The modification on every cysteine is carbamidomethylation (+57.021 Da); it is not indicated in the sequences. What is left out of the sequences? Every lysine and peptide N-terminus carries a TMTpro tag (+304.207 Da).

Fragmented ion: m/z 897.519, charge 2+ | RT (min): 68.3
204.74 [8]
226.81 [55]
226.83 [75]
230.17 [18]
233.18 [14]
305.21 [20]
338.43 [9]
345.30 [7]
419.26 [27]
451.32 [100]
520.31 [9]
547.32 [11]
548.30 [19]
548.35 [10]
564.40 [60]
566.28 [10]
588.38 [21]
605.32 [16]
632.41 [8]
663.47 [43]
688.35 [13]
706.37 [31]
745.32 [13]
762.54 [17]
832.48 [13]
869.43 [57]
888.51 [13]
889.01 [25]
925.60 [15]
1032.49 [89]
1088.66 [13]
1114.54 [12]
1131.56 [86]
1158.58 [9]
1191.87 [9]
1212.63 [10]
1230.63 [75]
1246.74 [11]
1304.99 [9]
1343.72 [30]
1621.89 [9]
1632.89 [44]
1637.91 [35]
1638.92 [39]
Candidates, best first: {"NEGTYYVVIK": "99%"}
Elemental formula: C71[13C]14H134N14[15N]4O23
Cleavages seen: 9 of 9
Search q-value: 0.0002
Neutral mass: 1793.023 Da
Order not shown by the fragments: none
Fragment matches: y1 at 451.32; b6 at 1032.49; b7 at 1131.56; b8 at 1230.63; y2 at 564.40; b5 at 869.43; y3 at 663.47; b4 at 706.37; b9 at 1343.72; b1 at 419.26; precursor-NH3²⁺ at 889.01; intact tag at 305.21; b2 at 548.30; y4 at 762.54; b3 at 605.32; y5 at 925.60; precursor-H2O²⁺ at 888.51; y6 at 1088.66; b4-H2O at 688.35; b7-NH3 at 1114.54; y8 at 1246.74; a2 at 520.31

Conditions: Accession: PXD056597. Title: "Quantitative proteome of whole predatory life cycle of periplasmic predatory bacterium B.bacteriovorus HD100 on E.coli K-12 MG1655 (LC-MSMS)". organism=Bdellovibrio bacteriovorus HD100. Recorded for this sample: strain: HD100 and K-12 MG1655; material: cell pellet; genotype: wild type; medium: Ca/HEPES buffer. Protease: trypsin. Instrument | Orbitrap Fusion Lumos.